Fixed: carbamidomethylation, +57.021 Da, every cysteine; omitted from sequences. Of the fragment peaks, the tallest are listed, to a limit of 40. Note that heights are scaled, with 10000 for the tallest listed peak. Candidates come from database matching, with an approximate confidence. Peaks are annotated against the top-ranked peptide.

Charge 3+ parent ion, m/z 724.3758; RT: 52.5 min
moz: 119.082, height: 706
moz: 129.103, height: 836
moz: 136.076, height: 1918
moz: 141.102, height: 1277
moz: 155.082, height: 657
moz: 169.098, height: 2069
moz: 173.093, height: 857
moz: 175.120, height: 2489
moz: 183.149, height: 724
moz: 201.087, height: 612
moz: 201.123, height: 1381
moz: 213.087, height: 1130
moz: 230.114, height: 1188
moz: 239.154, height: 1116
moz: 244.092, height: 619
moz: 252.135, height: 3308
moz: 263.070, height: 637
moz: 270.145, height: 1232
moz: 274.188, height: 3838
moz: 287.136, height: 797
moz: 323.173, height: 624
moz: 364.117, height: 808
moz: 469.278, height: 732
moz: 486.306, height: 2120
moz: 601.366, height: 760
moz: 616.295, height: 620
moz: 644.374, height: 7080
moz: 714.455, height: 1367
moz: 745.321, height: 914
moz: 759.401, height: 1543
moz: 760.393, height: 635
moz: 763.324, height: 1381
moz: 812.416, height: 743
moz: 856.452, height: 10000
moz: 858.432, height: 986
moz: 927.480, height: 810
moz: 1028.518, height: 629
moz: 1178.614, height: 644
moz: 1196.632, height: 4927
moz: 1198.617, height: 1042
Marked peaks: {"y1 +R": 175.120, "y4 +PIT": 486.306, "y6 +GT": 644.374, "y7 +D": 759.401, "y8 +P": 856.452, "y9 +A": 927.480, "y12 +PAT": 1196.632, "b2 +TQ": 230.114, "b3 +G": 287.136, "b6 +LTD": 616.295, "b7 +M(+15.99)": 763.324, "y4-NH3": 469.278, "y12-H2O": 1178.614, "b2-NH3": 213.087, "b7-H2O": 745.321, "b8-CH4SO": 812.416, "internal PA-CO": 141.102, "internal AT-H2O": 155.082, "internal PA": 169.098, "internal AT": 173.093, "internal PAT-H2O": 252.135, "internal DM(+15.99)": 263.070, "internal PAT": 270.145, "internal TDM(+15.99)": 364.117}
Peptide: TQGLTDM(+15.99)IVPATAPDGTPITR
Confidence in the match: 99%
Lower-ranked matches: none close
Theoretical neutral mass: 2170.0940 Da
Intensity explained: 73%
Cleavages seen: 11 of 20
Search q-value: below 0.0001
Residues whose order the peaks leave open: T1-Q2, L4-D6, I8-V9, P10-T12, G16-T17, P18-T20

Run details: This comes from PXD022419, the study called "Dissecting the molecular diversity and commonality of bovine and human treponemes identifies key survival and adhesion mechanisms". Experimental condition: material: cell pellet. The protease here was trypsin. Measurements were performed with Q Exactive as the instrument.